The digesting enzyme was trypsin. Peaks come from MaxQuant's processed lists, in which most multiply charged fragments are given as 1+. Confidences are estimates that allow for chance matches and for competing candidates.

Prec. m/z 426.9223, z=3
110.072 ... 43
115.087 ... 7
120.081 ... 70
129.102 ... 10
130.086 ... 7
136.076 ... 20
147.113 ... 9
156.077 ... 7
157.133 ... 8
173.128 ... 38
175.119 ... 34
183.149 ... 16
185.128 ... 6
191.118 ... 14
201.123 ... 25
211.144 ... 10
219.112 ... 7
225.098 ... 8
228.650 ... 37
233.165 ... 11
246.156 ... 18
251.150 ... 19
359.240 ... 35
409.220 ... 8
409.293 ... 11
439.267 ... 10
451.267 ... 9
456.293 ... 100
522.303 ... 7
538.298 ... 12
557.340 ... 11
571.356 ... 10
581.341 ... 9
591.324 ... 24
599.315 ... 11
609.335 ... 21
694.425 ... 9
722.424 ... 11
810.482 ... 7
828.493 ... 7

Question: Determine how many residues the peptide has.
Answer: Length: 12 residues.

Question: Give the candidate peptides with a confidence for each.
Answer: SLLHSALTPLAR, probability 0.99

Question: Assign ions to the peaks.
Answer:
110.072: immonium H
157.133: AL-CO internal
173.128: a2
175.119: y1
183.149: PL-CO internal
185.128: AL internal
201.123: b2
211.144: PL internal
225.098: HS internal
228.650: y4^2+
246.156: y2
251.150: LH internal
359.240: y3
409.220: LHSA internal
439.267: y4-NH3
451.267: b4
456.293: y4
538.298: b5
557.340: y5
581.341: a6
591.324: b6-H2O
609.335: b6
694.425: a7
722.424: b7
810.482: y8-H2O
828.493: y8

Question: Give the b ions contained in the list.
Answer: b2, b4, b5, b6 and b7.